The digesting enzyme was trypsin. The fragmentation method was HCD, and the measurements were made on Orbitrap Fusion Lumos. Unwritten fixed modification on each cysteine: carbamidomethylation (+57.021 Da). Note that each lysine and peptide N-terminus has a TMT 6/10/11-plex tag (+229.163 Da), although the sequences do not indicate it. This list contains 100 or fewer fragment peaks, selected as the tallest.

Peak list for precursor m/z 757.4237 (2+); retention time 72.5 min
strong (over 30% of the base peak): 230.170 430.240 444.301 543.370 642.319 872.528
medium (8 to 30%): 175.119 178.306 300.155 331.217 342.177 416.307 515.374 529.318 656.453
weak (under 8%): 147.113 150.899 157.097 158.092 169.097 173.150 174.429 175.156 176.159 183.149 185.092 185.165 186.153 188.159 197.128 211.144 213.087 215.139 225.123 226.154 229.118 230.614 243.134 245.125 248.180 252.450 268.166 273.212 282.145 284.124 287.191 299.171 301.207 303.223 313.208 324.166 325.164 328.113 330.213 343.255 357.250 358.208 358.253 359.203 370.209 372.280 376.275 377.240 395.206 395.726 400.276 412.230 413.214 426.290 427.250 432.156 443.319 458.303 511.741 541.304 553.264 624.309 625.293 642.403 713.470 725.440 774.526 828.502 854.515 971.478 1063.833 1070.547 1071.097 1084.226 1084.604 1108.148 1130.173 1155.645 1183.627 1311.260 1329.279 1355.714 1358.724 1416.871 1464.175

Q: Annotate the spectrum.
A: 175.119 [y1] | 359.203 [y3] | 430.240 [y4] | 642.319 [y6] | 971.478 [y9] | 1070.547 [y10] | 1183.627 [y11] | 331.217 [b1] | 444.301 [b2] | 543.370 [b3] | 656.453 [b4] | 872.528 [b6] | 1084.604 [b8] | 1155.645 [b9] | 158.092 [y1-NH3] | 245.125 [y2-NH3] | 342.177 [y3-NH3] | 412.230 [y4-H2O] | 413.214 [y4-NH3] | 624.309 [y6-H2O] | 625.293 [y6-NH3] | 426.290 [b2-H2O] | 854.515 [b6-H2O] | 303.223 [a1] | 416.307 [a2] | 515.374 [a3] | 157.097 [int(PS-CO)] | 169.097 [int(AP)] | 185.092 [int(PS)] | 197.128 [int(LT-H2O)] | 213.087 [int(DP)] | 215.139 [int(LT)] | 284.124 [int(PDA)] | 328.113 [int(DPD)] | 230.170 [cleaved tag]

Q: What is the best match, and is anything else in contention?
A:
1) TLVLTDPDAPSR - 0.99

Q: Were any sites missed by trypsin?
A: Missed cleavages: none.

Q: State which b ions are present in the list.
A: b1, b2, b3, b4, b6, b8 and b9.